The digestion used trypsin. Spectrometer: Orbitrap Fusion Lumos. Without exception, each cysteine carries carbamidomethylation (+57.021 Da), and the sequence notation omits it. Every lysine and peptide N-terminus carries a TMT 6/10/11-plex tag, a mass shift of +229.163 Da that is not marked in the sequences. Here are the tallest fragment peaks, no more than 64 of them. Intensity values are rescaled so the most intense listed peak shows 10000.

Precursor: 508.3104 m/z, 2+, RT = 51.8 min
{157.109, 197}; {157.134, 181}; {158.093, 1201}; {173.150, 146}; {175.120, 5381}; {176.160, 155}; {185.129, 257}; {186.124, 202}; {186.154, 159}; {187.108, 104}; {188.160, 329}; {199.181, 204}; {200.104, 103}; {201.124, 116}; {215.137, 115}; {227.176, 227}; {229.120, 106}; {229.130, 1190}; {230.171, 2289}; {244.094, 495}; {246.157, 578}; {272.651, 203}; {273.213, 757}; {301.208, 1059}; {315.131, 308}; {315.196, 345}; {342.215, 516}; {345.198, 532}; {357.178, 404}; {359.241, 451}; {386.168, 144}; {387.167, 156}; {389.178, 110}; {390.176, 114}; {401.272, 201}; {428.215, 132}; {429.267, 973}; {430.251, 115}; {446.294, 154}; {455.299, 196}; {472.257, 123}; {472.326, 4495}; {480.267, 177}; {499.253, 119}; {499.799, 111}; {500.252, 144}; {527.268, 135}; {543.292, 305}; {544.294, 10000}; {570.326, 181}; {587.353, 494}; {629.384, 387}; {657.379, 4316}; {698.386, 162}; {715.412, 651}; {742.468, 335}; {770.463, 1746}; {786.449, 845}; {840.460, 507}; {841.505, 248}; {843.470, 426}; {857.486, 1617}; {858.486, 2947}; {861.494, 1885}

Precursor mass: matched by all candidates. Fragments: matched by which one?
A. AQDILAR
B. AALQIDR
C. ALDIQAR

A
Matched b and y fragment ions: 12 for A, 4 for B and 6 for C.

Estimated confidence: 0.99
Matched peaks: y1+ 175.120, y2+ 246.157, y3+ 359.241, y4+ 472.326, y5+ 587.353, y6+ 715.412, b1+ 301.208, b2+ 429.267, b3+ 544.294, b4+ 657.379, b5+ 770.463, b6+ 841.505, y1-H2O+ 157.109, y1-NH3+ 158.093, y2-NH3+ 229.130, y3-NH3+ 342.215, y4-NH3+ 455.299, y5-NH3+ 570.326, y6-NH3+ 698.386, b3-NH3+ 527.268, a1+ 273.213, a2+ 401.272, a4+ 629.384, a5+ 742.468, p-NH3++ 499.799, int LA-CO 157.134, int LA 185.129, int IL-CO 199.181, int DI-CO 201.124, int IL 227.176, int DI 229.120, int QD 244.094, int QDI 357.178, cleaved tag 230.171